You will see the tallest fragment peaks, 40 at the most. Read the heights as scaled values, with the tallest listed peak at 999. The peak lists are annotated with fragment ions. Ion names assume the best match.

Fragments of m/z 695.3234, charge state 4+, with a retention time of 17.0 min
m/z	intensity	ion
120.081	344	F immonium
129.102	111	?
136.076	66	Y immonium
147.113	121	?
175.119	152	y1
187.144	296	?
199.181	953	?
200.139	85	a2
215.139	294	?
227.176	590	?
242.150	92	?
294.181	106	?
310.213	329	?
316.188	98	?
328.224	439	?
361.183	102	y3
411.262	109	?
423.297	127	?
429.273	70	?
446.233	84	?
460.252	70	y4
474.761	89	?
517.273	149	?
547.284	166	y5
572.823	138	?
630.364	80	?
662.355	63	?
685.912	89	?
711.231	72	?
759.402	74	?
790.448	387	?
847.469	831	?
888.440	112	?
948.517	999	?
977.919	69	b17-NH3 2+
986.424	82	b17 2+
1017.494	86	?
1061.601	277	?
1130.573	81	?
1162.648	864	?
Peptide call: NLQAHYEDFLQDSHDSALFSVADR
Estimated confidence: possible, 60%
Also possible: something unlisted [possible, 40%]
Observed mass: 2777.264 Da
Probably co-isolated: IITLTGPTNAIFK (2+), giving y1 147.113, b2 227.176, y2 294.181, b3 328.224, y7 790.448, y8 847.469, y9 948.517, y10 1061.601, y11 1162.648

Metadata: Sample details: strain: H9c2. Digestion: trypsin. Fragmentation technique: HCD.